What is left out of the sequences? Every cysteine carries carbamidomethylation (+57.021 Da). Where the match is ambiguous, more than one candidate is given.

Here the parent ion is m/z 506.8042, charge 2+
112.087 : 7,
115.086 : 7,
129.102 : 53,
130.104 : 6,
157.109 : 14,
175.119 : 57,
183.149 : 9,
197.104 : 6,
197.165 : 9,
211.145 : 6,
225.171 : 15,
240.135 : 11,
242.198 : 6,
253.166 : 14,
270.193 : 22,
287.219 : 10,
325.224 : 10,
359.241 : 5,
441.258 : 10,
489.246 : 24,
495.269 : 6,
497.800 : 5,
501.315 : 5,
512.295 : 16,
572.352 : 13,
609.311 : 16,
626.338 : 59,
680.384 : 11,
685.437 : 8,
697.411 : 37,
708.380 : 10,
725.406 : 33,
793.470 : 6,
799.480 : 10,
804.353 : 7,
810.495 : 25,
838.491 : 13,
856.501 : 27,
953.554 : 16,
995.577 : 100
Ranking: {"RGNLANVIR": "toss-up, 50%", "RGNLANVLR": "toss-up, 50%"}
Measured neutral mass: 1011.594 Da
Peak assignments under the best match:
imm(R-NH3): 112.087
y1-H2O: 157.109
y1: 175.119
b2-NH3: 197.104
y2-H2O: 270.193
b4: 441.258
b5-NH3: 495.269
parent-H2O++: 497.800
y4: 501.315
b5: 512.295
y5: 572.352
b6-NH3: 609.311
b6: 626.338
y6: 685.437
a7: 697.411
b7-NH3: 708.380
b7: 725.406
y7: 799.480
a8: 810.495
b8: 838.491
y8: 856.501

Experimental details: Sample organism: Caenorhabditis elegans. Conditions of this sample: strain: syp-4::ha(ie29); gfp::cosa-1(meIs8); genotype: HA-tagged SYP-4, GFP-tagged COSA-1; material: meiotic nuclei from germline; time: young adult (48 hours after L1); medium: peptone-enriched nematode growth medium with E. coli OP50; treatment: bait: anti-HA antibody (SYP-4::HA); extract: anti-HA immunoprecipitation, in-gel digestion. The digesting enzyme was chymotrypsin.